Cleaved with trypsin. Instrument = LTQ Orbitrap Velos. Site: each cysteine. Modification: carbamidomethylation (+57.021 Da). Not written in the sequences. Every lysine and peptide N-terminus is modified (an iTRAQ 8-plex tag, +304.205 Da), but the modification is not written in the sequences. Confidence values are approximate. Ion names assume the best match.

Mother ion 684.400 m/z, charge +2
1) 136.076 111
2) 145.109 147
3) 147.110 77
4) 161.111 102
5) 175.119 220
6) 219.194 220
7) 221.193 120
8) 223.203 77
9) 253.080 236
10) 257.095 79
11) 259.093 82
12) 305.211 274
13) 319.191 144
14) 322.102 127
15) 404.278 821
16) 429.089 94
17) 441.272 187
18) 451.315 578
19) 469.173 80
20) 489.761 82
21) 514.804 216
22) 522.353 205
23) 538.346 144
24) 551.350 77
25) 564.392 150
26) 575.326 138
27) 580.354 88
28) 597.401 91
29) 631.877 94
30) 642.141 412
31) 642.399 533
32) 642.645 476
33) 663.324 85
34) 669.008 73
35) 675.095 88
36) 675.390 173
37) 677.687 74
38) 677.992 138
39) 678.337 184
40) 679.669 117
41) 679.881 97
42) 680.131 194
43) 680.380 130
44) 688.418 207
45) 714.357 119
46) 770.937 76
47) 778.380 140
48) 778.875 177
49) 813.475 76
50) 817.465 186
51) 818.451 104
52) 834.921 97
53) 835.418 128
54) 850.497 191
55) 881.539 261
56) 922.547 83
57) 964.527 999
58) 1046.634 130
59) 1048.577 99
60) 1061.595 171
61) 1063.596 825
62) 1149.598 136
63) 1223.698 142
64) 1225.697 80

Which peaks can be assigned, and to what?
175.119 -> y1 | 305.211 -> tag ion | 404.278 -> b1 | 551.350 -> b2 | 575.326 -> y5 | 675.390 -> precursor-H2O^2 | 680.380 -> b3 | 688.418 -> y6 | 817.465 -> y7 | 850.497 -> b5 | 964.527 -> y8 | 1046.634 -> b7

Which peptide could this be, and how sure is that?
VFEIGPVFR (high)

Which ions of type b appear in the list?
b1, b2, b3, b5 and b7.

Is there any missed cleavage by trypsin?
There are none.

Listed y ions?
y1, y5, y6, y7 and y8.

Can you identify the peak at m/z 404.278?
Ion b1 is the peak at m/z 404.278: the first residue (V), charge 1+.